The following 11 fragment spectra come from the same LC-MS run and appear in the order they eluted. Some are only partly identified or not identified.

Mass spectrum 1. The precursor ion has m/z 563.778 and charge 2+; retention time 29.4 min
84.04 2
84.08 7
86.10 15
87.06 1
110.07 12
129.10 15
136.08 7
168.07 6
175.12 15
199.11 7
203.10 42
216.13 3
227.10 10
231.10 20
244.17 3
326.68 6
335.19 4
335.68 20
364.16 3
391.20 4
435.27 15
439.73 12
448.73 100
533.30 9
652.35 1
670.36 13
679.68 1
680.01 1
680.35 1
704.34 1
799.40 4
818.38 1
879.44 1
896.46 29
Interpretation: ETPQNGIDPR [30%]
Peak assignments:
m/z 175.12: y1
m/z 799.40: y7
m/z 896.46: y8
m/z 448.73: y8++
m/z 231.10: b2
m/z 391.20: y7-H2O++
m/z 879.44: y8-NH3
m/z 439.73: y8-H2O++
m/z 203.10: a2
m/z 199.11: internal TP
m/z 84.04: imm. E-H2O
m/z 86.10: imm. L/I
m/z 87.06: imm. N

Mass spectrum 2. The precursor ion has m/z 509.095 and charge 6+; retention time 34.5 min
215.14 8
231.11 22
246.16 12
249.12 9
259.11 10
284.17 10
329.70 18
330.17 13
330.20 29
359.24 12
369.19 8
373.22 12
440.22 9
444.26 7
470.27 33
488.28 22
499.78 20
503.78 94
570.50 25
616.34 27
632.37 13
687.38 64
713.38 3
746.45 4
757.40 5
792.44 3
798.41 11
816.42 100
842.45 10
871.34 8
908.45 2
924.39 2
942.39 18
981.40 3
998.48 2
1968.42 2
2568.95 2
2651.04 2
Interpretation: no confident match

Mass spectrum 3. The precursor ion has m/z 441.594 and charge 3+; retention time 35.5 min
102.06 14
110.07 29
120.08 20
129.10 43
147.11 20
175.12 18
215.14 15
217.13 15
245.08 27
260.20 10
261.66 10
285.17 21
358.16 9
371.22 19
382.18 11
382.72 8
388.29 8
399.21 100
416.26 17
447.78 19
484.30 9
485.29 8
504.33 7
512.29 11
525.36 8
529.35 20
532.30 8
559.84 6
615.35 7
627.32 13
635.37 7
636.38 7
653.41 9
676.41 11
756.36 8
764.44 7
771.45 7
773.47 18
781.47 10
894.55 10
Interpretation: HGQKVPFLAVAR [90%]
Peak assignments:
m/z 175.12: y1
m/z 416.26: y4
m/z 529.35: y5
m/z 676.41: y6
m/z 773.47: y7
m/z 532.30: b5-H2O
m/z 110.07: imm. H
m/z 120.08: imm. F
Probably mixed in: RQNLDEILQQHKLK, charge 4, m/z 441.50; its peaks: y1 147.11, y2 260.20, b2 285.17, y3 388.29, b3 399.21, b4 512.29, b5 627.32, y5 653.41, b6 756.36, y6 781.47, y7 894.55

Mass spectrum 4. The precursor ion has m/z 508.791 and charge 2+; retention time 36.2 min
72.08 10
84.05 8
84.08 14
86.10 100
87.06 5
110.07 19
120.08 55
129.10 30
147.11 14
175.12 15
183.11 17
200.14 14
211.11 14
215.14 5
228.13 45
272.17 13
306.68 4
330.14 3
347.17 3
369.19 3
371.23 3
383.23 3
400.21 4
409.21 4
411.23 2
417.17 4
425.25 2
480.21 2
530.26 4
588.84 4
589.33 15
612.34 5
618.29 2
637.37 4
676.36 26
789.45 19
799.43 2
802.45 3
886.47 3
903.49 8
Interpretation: LNLSSNQLK [95%]
Peak assignments:
m/z 147.11: y1
m/z 589.33: y5
m/z 676.36: y6
m/z 789.45: y7
m/z 903.49: y8
m/z 228.13: b2
m/z 129.10: y1-H2O
m/z 211.11: b2-NH3
m/z 411.23: b4-NH3
m/z 200.14: a2
m/z 330.14: internal SNQ
m/z 84.05: imm. Q-NH3
m/z 84.08: imm. K-NH3
m/z 86.10: imm. L/I
m/z 87.06: imm. N

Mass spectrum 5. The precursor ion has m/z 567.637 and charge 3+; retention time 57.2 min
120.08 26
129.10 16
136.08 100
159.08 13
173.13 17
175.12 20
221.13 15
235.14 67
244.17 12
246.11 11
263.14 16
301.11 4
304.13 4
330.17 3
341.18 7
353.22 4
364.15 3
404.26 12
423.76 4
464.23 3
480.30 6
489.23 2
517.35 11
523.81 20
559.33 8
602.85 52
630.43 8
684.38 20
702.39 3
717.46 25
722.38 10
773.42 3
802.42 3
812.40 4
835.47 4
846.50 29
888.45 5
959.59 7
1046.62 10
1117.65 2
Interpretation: unidentified

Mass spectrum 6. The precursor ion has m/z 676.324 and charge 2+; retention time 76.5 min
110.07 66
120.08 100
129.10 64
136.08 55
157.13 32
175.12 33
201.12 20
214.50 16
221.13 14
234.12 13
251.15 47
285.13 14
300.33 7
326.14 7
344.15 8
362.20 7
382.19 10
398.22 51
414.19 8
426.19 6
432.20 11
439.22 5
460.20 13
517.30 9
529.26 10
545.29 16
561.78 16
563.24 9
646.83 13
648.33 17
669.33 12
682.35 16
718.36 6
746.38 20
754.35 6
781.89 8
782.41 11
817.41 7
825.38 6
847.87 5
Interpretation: unidentified

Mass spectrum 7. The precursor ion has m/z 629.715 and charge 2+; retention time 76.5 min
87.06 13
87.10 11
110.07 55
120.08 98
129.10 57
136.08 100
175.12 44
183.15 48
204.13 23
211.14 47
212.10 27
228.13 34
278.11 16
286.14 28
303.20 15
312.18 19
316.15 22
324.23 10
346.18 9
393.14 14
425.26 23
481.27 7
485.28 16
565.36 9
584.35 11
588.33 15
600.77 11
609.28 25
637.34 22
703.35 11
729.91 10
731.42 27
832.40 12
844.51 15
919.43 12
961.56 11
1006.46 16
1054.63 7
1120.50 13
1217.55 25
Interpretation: no peptide assigned

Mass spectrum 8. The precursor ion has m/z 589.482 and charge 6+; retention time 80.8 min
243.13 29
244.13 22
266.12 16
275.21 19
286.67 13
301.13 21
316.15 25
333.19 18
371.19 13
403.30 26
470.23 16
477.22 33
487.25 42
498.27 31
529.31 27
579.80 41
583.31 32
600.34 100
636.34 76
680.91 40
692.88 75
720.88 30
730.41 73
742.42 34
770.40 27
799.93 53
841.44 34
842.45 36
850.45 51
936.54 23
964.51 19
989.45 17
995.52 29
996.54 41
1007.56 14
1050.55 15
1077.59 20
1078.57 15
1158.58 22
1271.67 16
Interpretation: no peptide assigned

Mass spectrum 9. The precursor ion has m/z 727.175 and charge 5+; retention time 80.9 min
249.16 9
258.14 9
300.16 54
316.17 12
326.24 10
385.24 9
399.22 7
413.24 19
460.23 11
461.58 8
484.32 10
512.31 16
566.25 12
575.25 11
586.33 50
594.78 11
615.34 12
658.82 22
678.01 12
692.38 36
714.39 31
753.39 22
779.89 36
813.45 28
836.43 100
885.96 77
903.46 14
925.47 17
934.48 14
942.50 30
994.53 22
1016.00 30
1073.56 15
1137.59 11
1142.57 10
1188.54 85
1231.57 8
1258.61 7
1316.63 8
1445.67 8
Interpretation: not identified

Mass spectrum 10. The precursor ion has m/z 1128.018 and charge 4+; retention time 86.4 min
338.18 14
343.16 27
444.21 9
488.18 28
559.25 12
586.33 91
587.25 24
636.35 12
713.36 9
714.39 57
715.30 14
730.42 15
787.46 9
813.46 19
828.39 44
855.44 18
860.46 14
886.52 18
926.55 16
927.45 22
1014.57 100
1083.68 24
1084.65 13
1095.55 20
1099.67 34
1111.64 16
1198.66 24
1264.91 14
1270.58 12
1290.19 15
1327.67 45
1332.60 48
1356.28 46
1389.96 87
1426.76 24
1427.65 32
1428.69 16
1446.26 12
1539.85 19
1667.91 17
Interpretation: no reliable match

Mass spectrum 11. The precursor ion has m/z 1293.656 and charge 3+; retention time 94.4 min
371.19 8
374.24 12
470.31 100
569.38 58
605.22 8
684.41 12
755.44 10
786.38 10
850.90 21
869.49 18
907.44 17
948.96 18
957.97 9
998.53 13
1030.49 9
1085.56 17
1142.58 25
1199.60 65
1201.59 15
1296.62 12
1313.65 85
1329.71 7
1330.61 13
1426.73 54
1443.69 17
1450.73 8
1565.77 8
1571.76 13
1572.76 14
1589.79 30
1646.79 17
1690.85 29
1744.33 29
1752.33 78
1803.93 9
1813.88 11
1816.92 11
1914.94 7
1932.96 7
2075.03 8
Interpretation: unknown

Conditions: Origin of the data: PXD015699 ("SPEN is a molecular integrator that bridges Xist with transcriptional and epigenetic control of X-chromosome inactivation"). The sample is from Mus musculus. Conditions of this sample: material: nuclear extract; extract: GFP-trap immunoprecipitate. Proteolytic enzyme: trypsin. Fragmentation was carried out by HCD, with Q Exactive HF-X as the instrument.